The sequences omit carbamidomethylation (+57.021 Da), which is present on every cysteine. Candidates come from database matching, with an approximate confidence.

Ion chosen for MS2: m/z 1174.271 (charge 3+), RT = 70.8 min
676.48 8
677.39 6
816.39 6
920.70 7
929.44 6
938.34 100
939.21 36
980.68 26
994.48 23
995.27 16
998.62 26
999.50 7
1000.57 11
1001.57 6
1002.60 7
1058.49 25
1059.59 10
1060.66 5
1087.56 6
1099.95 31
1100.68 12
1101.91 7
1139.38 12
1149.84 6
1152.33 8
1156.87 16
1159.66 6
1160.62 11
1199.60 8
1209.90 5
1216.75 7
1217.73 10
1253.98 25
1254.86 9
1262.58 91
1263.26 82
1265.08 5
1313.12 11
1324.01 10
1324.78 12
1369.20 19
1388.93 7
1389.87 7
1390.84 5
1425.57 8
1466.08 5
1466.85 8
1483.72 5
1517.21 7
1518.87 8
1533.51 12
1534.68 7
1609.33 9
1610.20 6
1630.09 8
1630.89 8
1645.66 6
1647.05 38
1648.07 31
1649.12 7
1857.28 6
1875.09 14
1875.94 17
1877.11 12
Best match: ITVSNGVLN[Deamidated]VPNNPIIPFIEGDGTGPDIWNAASK - 0.45 or ITVSN[Deamidated]GVLNVPNNPIIPFIEGDGTGPDIWNAASK - 0.20 or ITVSNGVLNVPN[Deamidated]NPIIPFIEGDGTGPDIWNAASK - 0.15 or ITVSNGVLNVPNN[Deamidated]PIIPFIEGDGTGPDIWNAASK - 0.10
Localization is not certain.
From protein: Isocitrate dehydrogenase [NADP] (icd, P39126)
Residues: 7-40
Organism: Bacillus subtilis
Assigned peaks under the best match: 938.34 [y18^2], 1262.58 [y24^2], 1647.05 [b16], 1099.95 [y21^2], 1648.07 [b16 isotope], 998.62 [b10], 980.68 [b10-H2O], 1058.49 [y10], 994.48 [y19^2], 1369.20 [y26^2], 1875.94 [y18 isotope], 1156.87 [y22^2], 1875.09 [y18], 1059.59 [y10 isotope], 1630.09 [b16-NH3], 1199.60 [y12-NH3], 1425.57 [y27^2], 676.48 [y6], 999.50 [b10 isotope], 1216.75 [y12], 1002.60 [b19^2], 1388.93 [y14], 1159.66 [y11], 1209.90 [b12]

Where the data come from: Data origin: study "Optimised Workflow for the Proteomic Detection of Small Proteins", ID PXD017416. Sample organism: Bacillus subtilis subsp. subtilis str. 168. Conditions of this sample: strain: 168 trp+; material: cells (intracellular proteins); extract: Lys-C digest; method: LTQ Orbitrap Elite, CID. The technique used to fragment the peptides was CID. Fragment m/z values are accurate only to about 0.5.